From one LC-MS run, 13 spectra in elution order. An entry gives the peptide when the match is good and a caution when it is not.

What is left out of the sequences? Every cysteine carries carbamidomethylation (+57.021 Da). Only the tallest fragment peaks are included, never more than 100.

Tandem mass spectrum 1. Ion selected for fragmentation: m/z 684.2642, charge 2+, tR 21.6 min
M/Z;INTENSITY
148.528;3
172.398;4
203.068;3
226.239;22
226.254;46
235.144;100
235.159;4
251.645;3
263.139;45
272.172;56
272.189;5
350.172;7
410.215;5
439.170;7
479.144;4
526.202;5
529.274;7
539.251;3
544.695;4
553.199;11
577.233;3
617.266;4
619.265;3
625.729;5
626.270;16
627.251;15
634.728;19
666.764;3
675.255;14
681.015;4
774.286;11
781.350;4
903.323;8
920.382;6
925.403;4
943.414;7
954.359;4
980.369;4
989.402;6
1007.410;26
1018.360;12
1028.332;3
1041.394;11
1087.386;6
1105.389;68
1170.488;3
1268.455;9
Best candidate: VYSDEM(ox)TSS(ph)PR
Conf.: 99%
Calculated mass: 1366.5112 Da
Precursor mass error: +1.9 ppm
Explained intensity: 74%
Order not fixed by the main ion series: P10-R11
Fragment annotation: 203.07 internal SD; 235.14 a2; 263.14 b2; 272.17 y2; 350.17 b3; 439.17 y3; 479.14 internal SDEM(ox); 526.20 y4; 529.27 y5-H3PO4; 553.20 y9++; 625.73 y10-H2O++; 627.25 y5; 634.73 y10++; 675.26 precursor-H2O++; 774.29 y6; 903.32 y7; 920.38 y8-H3PO4; 954.36 y8-CH4SO; 1007.41 y9-H3PO4; 1018.36 y8; 1041.39 y9-CH4SO; 1087.39 y9-H2O; 1105.39 y9; 1268.46 y10

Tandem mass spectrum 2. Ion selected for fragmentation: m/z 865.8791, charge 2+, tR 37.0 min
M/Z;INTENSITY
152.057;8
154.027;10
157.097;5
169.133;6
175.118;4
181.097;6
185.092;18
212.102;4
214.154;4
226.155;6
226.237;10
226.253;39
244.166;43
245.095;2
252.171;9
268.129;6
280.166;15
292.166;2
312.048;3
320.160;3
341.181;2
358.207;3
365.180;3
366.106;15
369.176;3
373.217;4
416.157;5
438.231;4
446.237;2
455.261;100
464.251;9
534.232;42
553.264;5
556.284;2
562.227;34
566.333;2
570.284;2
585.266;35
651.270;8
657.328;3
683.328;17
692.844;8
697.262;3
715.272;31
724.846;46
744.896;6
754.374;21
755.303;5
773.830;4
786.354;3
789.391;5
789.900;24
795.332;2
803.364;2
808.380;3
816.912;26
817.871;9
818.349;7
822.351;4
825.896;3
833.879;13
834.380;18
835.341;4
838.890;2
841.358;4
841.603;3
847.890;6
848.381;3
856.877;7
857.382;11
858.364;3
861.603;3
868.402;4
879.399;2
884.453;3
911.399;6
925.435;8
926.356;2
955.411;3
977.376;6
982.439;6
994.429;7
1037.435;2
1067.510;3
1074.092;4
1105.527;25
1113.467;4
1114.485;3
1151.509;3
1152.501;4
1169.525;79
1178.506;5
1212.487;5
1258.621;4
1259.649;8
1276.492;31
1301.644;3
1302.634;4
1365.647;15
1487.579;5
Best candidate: SPT(ph)PVPM(ox)GNPSDPNPK
Conf.: 99%
Calculated mass: 1729.7383 Da
Precursor mass error: +3.1 ppm
Explained intensity: 64%
Order not fixed by the main ion series: S1-P2, P4-V5, P6-M7, G8-N9, P10-S11, P15-K16
Fragment annotation: 157.10 a2; 185.09 b2; 212.10 internal NP; 226.16 y2-H2O; 244.17 y2; 245.10 internal PM(ox); 268.13 b3-H3PO4; 341.18 y3-NH3; 358.21 y3; 365.18 b4-H3PO4; 366.11 b3; 416.16 internal PM(ox)GN; 438.23 y4-NH3; 455.26 y4; 464.25 b5-H3PO4; 534.23 a5; 553.26 y5-NH3; 562.23 b5; 570.28 y5; 585.27 y11++; 683.33 y13++; 724.85 y14-H3PO4++; 754.37 y7; 773.83 y14++; 833.88 precursor-CH4SO++; 834.38 precursor-CH4SO++ M+1; 856.88 precursor-H2O++; 857.38 precursor-H2O++ M+1; 879.40 b9-H3PO4; 925.44 y9; 977.38 b9; 1105.53 y11-CH4SO; 1151.51 y11-H2O; 1152.50 y11-NH3; 1169.53 y11; 1178.51 b12-H3PO4; 1212.49 b12-CH4SO; 1276.49 b12; 1301.64 y13-CH4SO; 1365.65 y13; 1487.58 b14

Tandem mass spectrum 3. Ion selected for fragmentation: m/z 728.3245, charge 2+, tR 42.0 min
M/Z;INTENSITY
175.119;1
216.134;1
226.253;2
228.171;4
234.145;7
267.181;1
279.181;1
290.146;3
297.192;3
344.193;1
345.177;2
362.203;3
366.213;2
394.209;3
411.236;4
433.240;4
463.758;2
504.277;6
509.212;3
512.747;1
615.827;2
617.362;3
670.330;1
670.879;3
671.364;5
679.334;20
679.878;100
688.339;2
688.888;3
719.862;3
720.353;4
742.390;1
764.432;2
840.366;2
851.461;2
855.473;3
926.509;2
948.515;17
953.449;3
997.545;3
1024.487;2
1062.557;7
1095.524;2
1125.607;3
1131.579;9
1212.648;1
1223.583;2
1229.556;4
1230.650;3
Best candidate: RQGSS(ph)GIVWDDR
Conf.: 30%
Other possibilities: RQGS(ph)SGIVWDDR (30%)
The site of the modification is ambiguous.
Fragment annotation, taking the likeliest candidate: 175.12 y1; 290.15 y2; 679.33 precursor-H3PO4++

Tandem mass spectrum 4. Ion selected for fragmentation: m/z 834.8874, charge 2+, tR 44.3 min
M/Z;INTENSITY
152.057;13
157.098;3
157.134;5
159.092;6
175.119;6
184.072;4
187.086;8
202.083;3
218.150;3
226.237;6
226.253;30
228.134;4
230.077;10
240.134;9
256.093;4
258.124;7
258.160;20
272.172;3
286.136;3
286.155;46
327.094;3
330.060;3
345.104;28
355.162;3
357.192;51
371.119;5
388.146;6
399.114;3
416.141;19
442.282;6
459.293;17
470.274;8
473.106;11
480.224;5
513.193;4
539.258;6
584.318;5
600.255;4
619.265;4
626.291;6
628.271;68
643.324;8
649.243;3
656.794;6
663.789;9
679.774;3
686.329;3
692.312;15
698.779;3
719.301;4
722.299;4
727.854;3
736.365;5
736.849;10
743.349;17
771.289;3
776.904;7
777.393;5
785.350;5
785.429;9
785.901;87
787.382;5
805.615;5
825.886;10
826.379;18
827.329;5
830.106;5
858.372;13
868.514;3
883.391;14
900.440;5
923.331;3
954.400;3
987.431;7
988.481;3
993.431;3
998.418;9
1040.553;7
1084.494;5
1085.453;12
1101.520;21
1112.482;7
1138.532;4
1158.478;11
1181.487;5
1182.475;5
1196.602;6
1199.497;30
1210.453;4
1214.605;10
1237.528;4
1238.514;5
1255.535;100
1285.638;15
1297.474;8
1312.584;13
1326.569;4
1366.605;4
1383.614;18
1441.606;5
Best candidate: VWAINSDGAES(ph)PSKK
Conf.: 90%
Other possibilities: VWAINSDGAESPS(ph)KK (10%)
The site of the modification is ambiguous.
Calculated mass: 1667.7556 Da
Precursor mass error: +2.8 ppm
Explained intensity: 46%
Order not fixed by the main ion series: A9-E10, P12-K15
Fragment annotation, taking the likeliest candidate: 159.09 imm. W; 184.07 internal NS-H2O; 202.08 internal NS; 228.13 internal IN; 258.12 internal WA; 258.16 a2; 286.16 b2; 357.19 b3; 442.28 a4; 459.29 y4; 470.27 b4; 584.32 b5; 600.26 y11++; 626.29 y5; 643.32 y13-H3PO4++; 656.79 y12++; 692.31 y13++; 736.37 y14-H3PO4++; 785.35 y14++; 785.90 precursor-H3PO4++; 825.89 precursor-H2O++; 826.38 y7; 883.39 y8; 900.44 y9-H3PO4; 998.42 y9; 1085.45 y10; 1101.52 y11-H3PO4; 1181.49 y11-H2O; 1182.48 y11-NH3; 1199.50 y11; 1214.61 y12-H3PO4; 1285.64 y13-H3PO4; 1312.58 y12; 1366.61 y13-NH3; 1383.61 y13

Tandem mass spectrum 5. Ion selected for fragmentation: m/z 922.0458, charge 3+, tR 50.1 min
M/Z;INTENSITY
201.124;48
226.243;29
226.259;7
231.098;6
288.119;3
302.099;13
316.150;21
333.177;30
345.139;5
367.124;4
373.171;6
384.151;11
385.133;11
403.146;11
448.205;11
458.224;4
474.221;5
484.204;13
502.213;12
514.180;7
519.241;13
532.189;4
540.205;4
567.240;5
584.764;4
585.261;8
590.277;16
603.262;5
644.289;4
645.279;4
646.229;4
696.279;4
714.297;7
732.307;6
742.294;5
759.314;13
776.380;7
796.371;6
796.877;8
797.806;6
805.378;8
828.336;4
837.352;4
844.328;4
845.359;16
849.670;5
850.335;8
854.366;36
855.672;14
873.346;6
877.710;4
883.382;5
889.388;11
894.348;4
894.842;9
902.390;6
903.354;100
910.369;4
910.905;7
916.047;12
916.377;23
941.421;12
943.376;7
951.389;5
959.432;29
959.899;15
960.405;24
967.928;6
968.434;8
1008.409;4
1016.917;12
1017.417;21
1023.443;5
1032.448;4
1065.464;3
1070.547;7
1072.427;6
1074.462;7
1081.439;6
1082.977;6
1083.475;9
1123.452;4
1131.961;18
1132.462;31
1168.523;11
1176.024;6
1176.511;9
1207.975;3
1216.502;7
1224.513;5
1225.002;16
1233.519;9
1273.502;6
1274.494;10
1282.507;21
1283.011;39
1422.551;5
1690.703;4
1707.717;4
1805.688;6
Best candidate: TVDGETENLPNGDSS(ph)PKS(ph)SVAADGEK
Conf.: 80%
Other possibilities: TVDGETENLPNGDS(ph)SPKS(ph)SVAADGEK (15%)
The site of the modification is ambiguous.
Fragment annotation, taking the likeliest candidate: 201.12 b2; 231.10 internal ET; 288.12 internal GET; 302.10 internal DGE; 316.15 b3; 333.18 y3; 345.14 internal TEN; 373.17 b4; 384.15 internal PNGD; 403.15 internal DGET; 448.21 y4; 458.22 internal TENL; 474.22 a5; 484.20 b5-H2O; 502.21 b5; 519.24 y5; 584.76 y11++; 590.28 y6; 603.26 b6; 714.30 b7-H2O; 732.31 b7; 776.38 y8; 797.81 y15++; 828.34 b8-H2O; 854.37 y17-H3PO4++; 889.39 precursor-H3PO4+++; 894.35 y17-H2O++; 894.84 y17-NH3++; 903.35 y17++; 910.91 y18-H3PO4++; 916.05 precursor-H2O+++; 916.38 precursor-NH3+++; 941.42 b9-H2O; 943.38 y9; 951.39 y18-NH3++; 959.43 b9; 959.90 y18++; 960.41 y18++ M+1; 967.93 y19-H3PO4++; 968.43 y19-H3PO4++ M+1; 1008.41 y19-NH3++; 1016.92 y19++; 1017.42 y19++ M+1; 1032.45 y20-H3PO4++; 1070.55 y11-H3PO4; 1072.43 y20-H2O++; 1074.46 b21-H3PO4++; 1081.44 y20++; 1082.98 y21-H3PO4++; 1083.48 y21-H3PO4++ M+1; 1123.45 b21++; 1131.96 y21++; 1132.46 y21++ M+1; 1168.52 y11; 1207.98 b23-NH3++; 1225.00 y23++; 1233.52 y24-H3PO4++; 1273.50 y24-H2O++; 1282.51 y24++; 1283.01 y24++ M+1; 1422.55 y13; 1707.72 y17-H3PO4; 1805.69 y17

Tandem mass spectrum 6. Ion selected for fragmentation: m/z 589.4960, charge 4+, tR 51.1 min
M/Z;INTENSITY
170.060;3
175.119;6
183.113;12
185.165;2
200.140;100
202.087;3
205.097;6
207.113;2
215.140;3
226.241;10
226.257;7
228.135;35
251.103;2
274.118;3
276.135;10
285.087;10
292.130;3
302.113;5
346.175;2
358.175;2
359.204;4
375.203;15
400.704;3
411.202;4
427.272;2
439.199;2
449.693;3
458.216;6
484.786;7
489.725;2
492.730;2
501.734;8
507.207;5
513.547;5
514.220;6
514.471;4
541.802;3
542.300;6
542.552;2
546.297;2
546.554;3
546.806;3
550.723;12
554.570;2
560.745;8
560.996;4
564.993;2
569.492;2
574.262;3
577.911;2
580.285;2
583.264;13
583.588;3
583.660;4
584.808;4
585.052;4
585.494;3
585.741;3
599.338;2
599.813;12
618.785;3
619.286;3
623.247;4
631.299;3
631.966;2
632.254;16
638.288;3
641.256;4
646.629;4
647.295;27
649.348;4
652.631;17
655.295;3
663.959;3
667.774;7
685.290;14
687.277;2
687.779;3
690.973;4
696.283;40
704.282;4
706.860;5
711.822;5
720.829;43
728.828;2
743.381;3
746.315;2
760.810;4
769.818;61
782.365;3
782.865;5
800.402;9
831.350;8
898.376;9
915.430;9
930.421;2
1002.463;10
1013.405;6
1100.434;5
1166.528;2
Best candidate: WDPDS(ph)DM(ox)DVDDDRKPIPSR
Conf.: 90%
Calculated mass: 2353.9522 Da
Precursor mass error: +1.1 ppm
Explained intensity: 15%
Order not fixed by the main ion series: W1-D2, P3-M7, R13-I16, P17-S18
Fragment annotation: 175.12 y1; 228.14 y4-NH3++; 274.12 a2; 302.11 b2; 359.20 y3; 427.27 y7++; 484.79 y8++; 514.22 y17++++; 514.47 y17++++ M+1; 542.30 y9++; 599.81 y10++; 649.35 y11++; 685.29 y17+++; 706.86 y12++

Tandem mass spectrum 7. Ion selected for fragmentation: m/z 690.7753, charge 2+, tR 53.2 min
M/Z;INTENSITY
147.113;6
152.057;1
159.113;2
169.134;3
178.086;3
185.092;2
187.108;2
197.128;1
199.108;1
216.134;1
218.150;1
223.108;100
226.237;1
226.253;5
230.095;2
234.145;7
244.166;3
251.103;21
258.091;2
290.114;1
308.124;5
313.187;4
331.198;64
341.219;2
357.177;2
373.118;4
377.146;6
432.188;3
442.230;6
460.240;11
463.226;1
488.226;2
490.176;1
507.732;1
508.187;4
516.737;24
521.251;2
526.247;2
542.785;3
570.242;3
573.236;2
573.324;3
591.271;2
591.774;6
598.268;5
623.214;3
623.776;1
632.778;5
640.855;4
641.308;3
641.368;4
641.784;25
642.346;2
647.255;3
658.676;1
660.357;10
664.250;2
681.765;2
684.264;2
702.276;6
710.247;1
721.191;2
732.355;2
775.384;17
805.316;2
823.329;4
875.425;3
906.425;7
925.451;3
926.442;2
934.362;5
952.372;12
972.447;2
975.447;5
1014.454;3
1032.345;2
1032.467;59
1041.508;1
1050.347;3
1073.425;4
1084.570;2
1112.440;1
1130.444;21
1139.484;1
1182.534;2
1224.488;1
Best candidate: SYGS(ph)MDSLEPSK
Conf.: 99%
Calculated mass: 1379.5316 Da
Precursor mass error: +3.2 ppm
Explained intensity: 80%
Order not fixed by the main ion series: none
Fragment annotation: 147.11 y1; 185.09 internal PS; 216.13 y2-H2O; 223.11 a2; 234.15 y2; 251.10 b2; 290.11 b3-H2O; 308.12 b3; 313.19 y3-H2O; 331.20 y3; 377.15 b4-H3PO4; 442.23 y4-H2O; 460.24 y4; 488.23 y9-H3PO4++; 508.19 b5-H3PO4; 516.74 y10-H3PO4++; 573.32 y5; 598.27 y11-H3PO4++; 623.21 b6-H3PO4; 641.78 precursor-H3PO4++; 642.35 y6-H2O; 647.26 y11++; 660.36 y6; 681.77 precursor-H2O++; 710.25 b7-H3PO4; 721.19 b6; 775.38 y7; 823.33 b8-H3PO4; 906.43 y8; 952.37 b9-H3PO4; 975.45 y9-H3PO4; 1032.35 b9-H2O; 1032.47 y10-H3PO4; 1050.35 b9; 1073.43 y9; 1112.44 y10-H2O; 1130.44 y10

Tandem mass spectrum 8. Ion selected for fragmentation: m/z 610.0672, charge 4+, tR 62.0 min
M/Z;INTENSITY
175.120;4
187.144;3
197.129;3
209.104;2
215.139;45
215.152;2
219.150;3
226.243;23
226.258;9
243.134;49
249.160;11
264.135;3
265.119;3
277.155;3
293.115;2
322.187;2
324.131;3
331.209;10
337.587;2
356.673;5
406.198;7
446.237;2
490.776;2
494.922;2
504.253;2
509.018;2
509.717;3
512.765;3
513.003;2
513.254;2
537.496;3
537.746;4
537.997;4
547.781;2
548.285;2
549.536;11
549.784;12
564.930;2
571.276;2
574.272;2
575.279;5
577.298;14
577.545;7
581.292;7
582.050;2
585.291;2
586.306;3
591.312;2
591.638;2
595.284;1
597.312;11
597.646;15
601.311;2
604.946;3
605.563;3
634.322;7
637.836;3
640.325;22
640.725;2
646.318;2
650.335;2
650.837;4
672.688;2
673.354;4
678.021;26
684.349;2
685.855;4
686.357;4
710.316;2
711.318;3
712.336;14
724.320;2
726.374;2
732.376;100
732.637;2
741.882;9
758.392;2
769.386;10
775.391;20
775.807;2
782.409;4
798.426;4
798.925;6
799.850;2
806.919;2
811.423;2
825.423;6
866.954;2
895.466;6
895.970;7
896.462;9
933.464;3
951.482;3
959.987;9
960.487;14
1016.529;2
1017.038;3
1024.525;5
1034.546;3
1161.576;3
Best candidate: LEYIEGHIHAIHQAIHEDGVR
Conf.: 99%
Calculated mass: 2436.2298 Da
Precursor mass error: +4.0 ppm
Explained intensity: 73%
Order not fixed by the main ion series: G19-V20
Fragment annotation: 175.12 y1; 209.10 internal HA; 215.14 a2; 243.13 b2; 249.16 internal YI-CO; 265.12 internal EY-CO; 277.16 internal YI; 293.12 internal EY; 322.19 internal IHA; 324.13 internal EGH; 331.21 y3; 356.67 y6++; 406.20 b3; 446.24 y4; 494.92 y13+++; 504.25 y9-NH3++; 512.77 y9++; 549.54 y19++++; 549.78 y19++++ M+1; 575.28 y5; 581.29 y10++; 597.31 y16+++; 597.65 y16+++ M+1; 605.56 precursor-H2O++++; 637.84 y11++; 640.33 y17+++; 673.35 y12++; 678.02 y18+++; 712.34 y6; 732.38 y19+++; 741.88 y13++; 775.39 y20+++; 798.43 y14++; 798.93 y14++ M+1; 806.92 b14++; 825.42 y7; 866.95 y15++; 895.47 y16++; 895.97 y16++ M+1; 896.46 y8; 951.48 y17-NH3++; 959.99 y17++; 960.49 y17++ M+1; 1016.53 y18++; 1017.04 y18++ M+1; 1024.53 y9; 1161.58 y10

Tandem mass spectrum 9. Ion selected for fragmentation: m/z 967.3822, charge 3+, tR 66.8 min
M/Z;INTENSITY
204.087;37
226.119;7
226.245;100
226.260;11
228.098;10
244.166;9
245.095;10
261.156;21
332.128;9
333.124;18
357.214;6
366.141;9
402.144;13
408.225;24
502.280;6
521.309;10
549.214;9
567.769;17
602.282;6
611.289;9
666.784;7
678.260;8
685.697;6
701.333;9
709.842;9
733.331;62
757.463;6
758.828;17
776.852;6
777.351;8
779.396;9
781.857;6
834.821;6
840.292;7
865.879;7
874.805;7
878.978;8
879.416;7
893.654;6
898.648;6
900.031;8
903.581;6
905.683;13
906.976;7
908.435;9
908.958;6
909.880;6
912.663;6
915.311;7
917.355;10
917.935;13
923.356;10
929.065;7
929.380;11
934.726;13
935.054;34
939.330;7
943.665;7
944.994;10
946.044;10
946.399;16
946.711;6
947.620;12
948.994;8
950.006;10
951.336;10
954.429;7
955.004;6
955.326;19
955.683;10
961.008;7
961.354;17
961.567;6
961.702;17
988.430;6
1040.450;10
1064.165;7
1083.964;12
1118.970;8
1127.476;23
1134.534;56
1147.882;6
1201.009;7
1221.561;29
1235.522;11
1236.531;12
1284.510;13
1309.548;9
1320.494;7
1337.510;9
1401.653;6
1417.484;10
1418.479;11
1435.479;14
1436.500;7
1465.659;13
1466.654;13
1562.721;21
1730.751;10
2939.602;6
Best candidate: NAM(ox)S(ph)FSSTDHSSSPM(ox)SPEEEEIFNK
Conf.: 98%
Calculated mass: 2899.1202 Da
Precursor mass error: +1.6 ppm
Explained intensity: 49%
Order not fixed by the main ion series: N1-A2, T8-S12, P14-M15, P17-E18, N24-K25
Fragment annotation: 245.10 internal PM(ox); 261.16 y2; 332.13 internal SPM(ox); 333.12 b3; 402.14 b4-H3PO4; 408.23 y3; 521.31 y4; 549.21 b5-H3PO4; 567.77 y9++; 602.28 y10-H2O++; 611.29 y10++; 701.33 y12-CH4SO++; 733.33 y12++; 776.85 y13++; 777.35 y13++ M+1; 779.40 y6; 834.82 b16-H3PO4++; 840.29 b15++; 874.81 b16-H2O++; 905.68 y23+++; 908.44 y7; 934.73 precursor-H3PO4+++; 935.05 precursor-H3PO4+++ M+1; 946.04 precursor-CH4SO+++; 961.70 precursor-NH3+++; 1040.45 y18++; 1083.96 y19++; 1118.97 y20-NH3++; 1127.48 y20++; 1134.53 y9; 1201.01 y21++; 1221.56 y10; 1235.52 y22-H3PO4++; 1284.51 y22++; 1320.49 b23++; 1337.51 b13-H3PO4; 1401.65 y12-CH4SO; 1417.48 b13-H2O; 1418.48 b13-H2O M+1; 1435.48 b13; 1465.66 y12; 1466.65 y12 M+1

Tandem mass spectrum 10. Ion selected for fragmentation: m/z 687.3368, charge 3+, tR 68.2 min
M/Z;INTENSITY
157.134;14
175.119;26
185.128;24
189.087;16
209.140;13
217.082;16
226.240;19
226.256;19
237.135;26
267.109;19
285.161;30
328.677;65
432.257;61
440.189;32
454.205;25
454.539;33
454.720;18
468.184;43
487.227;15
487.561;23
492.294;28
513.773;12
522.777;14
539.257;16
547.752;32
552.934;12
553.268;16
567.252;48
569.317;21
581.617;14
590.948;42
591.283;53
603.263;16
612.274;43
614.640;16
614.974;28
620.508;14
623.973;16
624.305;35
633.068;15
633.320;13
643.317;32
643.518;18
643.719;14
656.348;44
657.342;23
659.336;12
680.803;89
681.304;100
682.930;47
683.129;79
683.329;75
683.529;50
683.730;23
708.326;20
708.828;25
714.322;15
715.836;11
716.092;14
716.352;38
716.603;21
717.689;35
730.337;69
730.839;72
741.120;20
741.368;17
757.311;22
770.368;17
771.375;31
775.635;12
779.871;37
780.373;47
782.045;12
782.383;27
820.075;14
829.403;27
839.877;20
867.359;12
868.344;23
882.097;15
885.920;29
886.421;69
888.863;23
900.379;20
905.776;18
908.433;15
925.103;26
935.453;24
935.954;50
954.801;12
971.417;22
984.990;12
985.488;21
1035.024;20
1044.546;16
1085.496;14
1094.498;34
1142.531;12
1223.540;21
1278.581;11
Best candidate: IAAHVPAVDTSLQTNS(ph)VEK
Conf.: 55%
Fragment annotation: 157.13 a2; 185.13 b2; 492.29 b5; 522.78 b11-H2O++; 659.34 y6-H3PO4; 757.31 y6; 867.36 y7-H2O; 868.34 y7-NH3; 1044.55 b11-H2O; 1085.50 y9
Looks chimeric with: SENHVFADAIGHHIQNVVVHEGEHDSHGSIR/5 at m/z 686.33, with 175.12 y1; 217.08 b2; 432.26 y4; 468.18 b4; 567.25 b5; 569.32 y5; 656.35 y6; 714.32 b6; 771.38 y7; 900.38 b8; 908.43 y8; 971.42 b9; 1094.50 y10; 1223.54 y11; 1278.58 b12

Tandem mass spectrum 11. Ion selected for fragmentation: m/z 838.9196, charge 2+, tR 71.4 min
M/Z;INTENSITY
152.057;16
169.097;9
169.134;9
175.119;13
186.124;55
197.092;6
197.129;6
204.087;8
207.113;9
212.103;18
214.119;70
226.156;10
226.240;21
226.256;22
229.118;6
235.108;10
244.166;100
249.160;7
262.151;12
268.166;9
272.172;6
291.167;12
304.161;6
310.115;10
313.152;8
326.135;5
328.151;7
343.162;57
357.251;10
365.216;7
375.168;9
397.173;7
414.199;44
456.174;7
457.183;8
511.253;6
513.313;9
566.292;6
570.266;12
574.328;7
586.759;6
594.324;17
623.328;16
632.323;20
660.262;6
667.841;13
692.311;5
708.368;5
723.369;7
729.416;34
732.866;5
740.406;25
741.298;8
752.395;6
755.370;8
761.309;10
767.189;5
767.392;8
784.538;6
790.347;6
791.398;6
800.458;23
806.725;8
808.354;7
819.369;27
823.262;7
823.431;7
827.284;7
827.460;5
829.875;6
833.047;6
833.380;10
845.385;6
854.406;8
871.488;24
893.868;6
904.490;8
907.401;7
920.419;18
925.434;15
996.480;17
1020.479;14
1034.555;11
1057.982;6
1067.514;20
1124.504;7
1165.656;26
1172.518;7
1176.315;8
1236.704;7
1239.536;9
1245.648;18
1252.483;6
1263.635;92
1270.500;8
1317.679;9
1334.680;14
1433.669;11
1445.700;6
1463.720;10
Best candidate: NVEAPVAAATSS(ph)AAIPK
Conf.: 50%
Other possibilities: NVEAPVAAATS(ph)SAAIPK (40%); NVEAPVAAAT(ph)SSAAIPK (10%)
The site of the modification is ambiguous.
Fragment annotation, taking the likeliest candidate: 169.10 internal AP; 169.13 internal PV-CO; 186.12 a2; 197.09 b2-NH3; 197.13 internal PV; 214.12 b2; 226.16 y2-H2O; 229.12 internal VE; 244.17 y2; 268.17 internal APV; 326.14 b3-NH3; 343.16 b3; 357.25 y3; 397.17 b4-NH3; 414.20 b4; 511.25 b5; 632.32 y13++; 667.84 y14++; 752.40 b8; 823.43 b9; 827.46 y9-H3PO4; 854.41 y8; 925.43 y9; 996.48 y10; 1067.51 y11; 1165.66 y13-H3PO4; 1236.70 y14-H3PO4; 1263.64 y13; 1334.68 y14; 1433.67 b15; 1445.70 y15-H2O; 1463.72 y15

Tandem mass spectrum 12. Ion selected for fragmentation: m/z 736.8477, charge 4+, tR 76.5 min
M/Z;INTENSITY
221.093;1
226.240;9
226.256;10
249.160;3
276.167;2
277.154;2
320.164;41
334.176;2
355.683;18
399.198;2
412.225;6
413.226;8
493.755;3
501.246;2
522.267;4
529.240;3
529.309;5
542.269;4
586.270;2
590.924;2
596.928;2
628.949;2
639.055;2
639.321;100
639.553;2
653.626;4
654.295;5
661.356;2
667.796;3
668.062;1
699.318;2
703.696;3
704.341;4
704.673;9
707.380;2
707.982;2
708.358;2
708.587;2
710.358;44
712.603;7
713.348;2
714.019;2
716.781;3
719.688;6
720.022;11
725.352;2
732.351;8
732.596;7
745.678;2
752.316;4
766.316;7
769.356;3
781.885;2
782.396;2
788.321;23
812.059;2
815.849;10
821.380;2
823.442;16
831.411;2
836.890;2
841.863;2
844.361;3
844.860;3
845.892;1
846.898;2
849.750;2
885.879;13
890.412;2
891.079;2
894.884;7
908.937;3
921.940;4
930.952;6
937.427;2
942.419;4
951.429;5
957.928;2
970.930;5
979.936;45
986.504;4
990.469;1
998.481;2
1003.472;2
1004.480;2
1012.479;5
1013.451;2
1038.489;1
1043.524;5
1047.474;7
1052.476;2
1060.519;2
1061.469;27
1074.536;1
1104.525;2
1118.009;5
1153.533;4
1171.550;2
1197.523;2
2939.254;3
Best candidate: LYDHGSDPQT(ph)THVVGTLGYLAPEHTR
Conf.: 55%
Other possibilities: LYDHGSDPQTT(ph)HVVGTLGYLAPEHTR (40%)
The site of the modification is ambiguous.
Fragment annotation, taking the likeliest candidate: 221.09 internal GY; 249.16 a2; 276.17 y2; 277.15 b2; 320.16 y5++; 334.18 internal LGY; 355.68 y6++; 412.23 y7++; 413.23 y3; 493.76 y8++; 501.25 a4; 522.27 y9++; 529.24 b4; 542.27 y4; 596.93 b16+++; 639.06 y23++++; 639.32 y5; 653.63 b18+++; 667.80 b12-H3PO4++; 707.38 y13++; 707.98 b19+++; 710.36 y6; 716.78 b12++; 719.69 y19+++; 720.02 y19+++ M+1; 732.35 precursor-H2O++++; 732.60 precursor-NH3++++; 745.68 b20+++; 766.32 b13++; 769.36 b21+++; 788.32 b7; 815.85 b14++; 823.44 y7; 844.36 b15++; 844.86 b15++ M+1; 845.89 b16-H3PO4++; 885.88 b16-H2O++; 890.41 b24+++; 894.88 b16++; 930.95 b18-H3PO4++; 942.42 b17-H2O++; 951.43 b17++; 970.93 b18-H2O++; 979.94 b18++; 986.50 y8; 1012.48 b19-H3PO4++; 1043.52 y9; 1061.47 b19++; 1118.01 b20++; 1153.53 b21++; 1171.55 y21-NH3++; 1197.52 b11-H3PO4

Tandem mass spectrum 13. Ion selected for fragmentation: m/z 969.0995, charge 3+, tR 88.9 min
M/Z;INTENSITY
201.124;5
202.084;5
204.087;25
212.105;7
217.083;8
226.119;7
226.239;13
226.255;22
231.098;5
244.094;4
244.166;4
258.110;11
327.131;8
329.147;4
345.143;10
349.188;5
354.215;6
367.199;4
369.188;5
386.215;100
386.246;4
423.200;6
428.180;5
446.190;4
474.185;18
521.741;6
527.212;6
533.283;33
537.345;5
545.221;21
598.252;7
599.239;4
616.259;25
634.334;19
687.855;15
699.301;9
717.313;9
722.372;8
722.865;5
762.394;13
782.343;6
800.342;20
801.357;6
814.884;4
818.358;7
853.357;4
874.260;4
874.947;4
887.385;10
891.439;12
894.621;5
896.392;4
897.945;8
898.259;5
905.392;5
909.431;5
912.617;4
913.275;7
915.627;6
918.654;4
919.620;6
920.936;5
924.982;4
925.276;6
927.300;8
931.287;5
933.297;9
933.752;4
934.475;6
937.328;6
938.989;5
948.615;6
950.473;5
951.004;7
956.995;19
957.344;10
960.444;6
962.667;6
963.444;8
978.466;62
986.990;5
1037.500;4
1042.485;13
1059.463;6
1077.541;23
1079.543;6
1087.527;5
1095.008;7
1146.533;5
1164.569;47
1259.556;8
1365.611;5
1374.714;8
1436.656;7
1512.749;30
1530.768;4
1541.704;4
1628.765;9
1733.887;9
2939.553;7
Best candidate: DTQEAATTSGDSISS(ph)PISVSEQTFPNR
Conf.: 95%
Calculated mass: 2904.2662 Da
Precursor mass error: +3.6 ppm
Explained intensity: 58%
Order not fixed by the main ion series: D1-T2, G10-I13, P16-I17, P25-R27
Fragment annotation: 201.12 internal SI; 212.11 internal PN; 217.08 b2; 258.11 internal QE; 327.13 b3-H2O; 329.15 internal QEA; 345.14 b3; 369.19 y3-NH3; 386.22 y3; 446.19 a4; 474.19 b4; 527.21 b5-H2O; 533.28 y4; 545.22 b5; 598.25 b6-H2O; 599.24 b6-NH3; 616.26 b6; 634.33 y5; 687.86 y12++; 699.30 b7-H2O; 717.31 b7; 722.37 y13-H3PO4++; 762.39 y6; 800.34 b8-H2O; 814.88 y14++; 818.36 b8; 887.39 b9-H2O; 891.44 y7; 905.39 b9; 960.44 y8-H2O; 963.44 y17-H2O++; 978.47 y8; 1077.54 y9; 1095.01 y20++; 1164.57 y10; 1259.56 b13-H2O; 1374.71 y12; 1530.77 y14-H3PO4; 1541.70 y13; 1628.77 y14

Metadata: Sample source (organism): Arabidopsis thaliana. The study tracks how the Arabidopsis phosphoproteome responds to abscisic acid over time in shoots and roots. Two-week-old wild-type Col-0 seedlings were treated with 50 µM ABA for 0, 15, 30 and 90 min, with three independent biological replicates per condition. Recorded for this sample: strain: Col-0; genotype: wild type; material: shoot; treatment: abscisic acid (ABA); dose: 50 µM; time: 90 min; extract: phosphopeptide enrichment (HAMMOC). Digested with trypsin. The peptide ions were fragmented by HCD; the mass spectrometer was Q Exactive.